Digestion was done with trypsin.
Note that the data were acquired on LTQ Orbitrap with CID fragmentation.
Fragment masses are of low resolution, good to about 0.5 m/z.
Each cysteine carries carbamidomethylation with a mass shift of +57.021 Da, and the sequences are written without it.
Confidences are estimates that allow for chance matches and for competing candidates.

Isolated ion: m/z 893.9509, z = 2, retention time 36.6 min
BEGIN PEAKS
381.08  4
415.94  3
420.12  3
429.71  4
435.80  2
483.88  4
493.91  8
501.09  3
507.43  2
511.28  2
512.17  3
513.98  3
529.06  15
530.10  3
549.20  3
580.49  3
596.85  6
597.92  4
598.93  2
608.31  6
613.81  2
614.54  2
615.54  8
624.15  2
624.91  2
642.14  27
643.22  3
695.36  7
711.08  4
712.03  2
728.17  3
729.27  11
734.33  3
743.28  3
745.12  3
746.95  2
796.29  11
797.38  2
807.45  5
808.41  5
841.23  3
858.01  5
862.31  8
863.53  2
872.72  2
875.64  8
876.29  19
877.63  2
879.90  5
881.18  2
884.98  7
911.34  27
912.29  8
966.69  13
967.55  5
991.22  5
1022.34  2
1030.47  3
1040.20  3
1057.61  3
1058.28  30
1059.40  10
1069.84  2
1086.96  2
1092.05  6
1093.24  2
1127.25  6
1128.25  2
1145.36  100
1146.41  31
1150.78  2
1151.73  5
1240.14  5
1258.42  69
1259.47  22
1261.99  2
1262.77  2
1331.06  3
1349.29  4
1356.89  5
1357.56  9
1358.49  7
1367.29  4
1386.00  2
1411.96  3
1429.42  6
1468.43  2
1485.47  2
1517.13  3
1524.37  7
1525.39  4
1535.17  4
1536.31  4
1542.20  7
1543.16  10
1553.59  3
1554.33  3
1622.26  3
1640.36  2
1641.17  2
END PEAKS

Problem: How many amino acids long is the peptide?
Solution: Its length is 17 residues.

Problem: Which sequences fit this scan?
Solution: LGMQVISFDTSTSSVSK
Match probability: 99%
Other candidates: n/a

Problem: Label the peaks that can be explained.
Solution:
1145.36	y11
1258.42	y12
1146.41	y11 iso1
1058.28	y10
911.34	y9
642.14	b6
1259.47	y12 iso1
876.29	b8
529.06	b5
729.27	b7
796.29	y8
1059.40	y10 iso1
1357.56	y13
912.29	y9 iso1
1358.49	y13 iso1
608.31	y6
512.17	b5-NH3
643.22	b6 iso1
501.09	a5
530.10	b5 iso1
420.12	y4
1553.59	b15
624.15	b6-H2O
797.38	y8 iso1

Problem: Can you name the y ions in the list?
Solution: y4, y6, y8, y9, y10, y11, y12 and y13.

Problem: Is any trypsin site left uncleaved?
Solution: No site was missed.

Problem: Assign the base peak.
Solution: At m/z 1145.36: y11, corresponding to the last 11 residues (SFDTSTSSVSK), charge 1+.

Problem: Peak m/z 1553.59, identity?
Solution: What appears at m/z 1553.59 is b15, namely the first 15 residues (LGMQVISFDTSTSSV), charge 1+.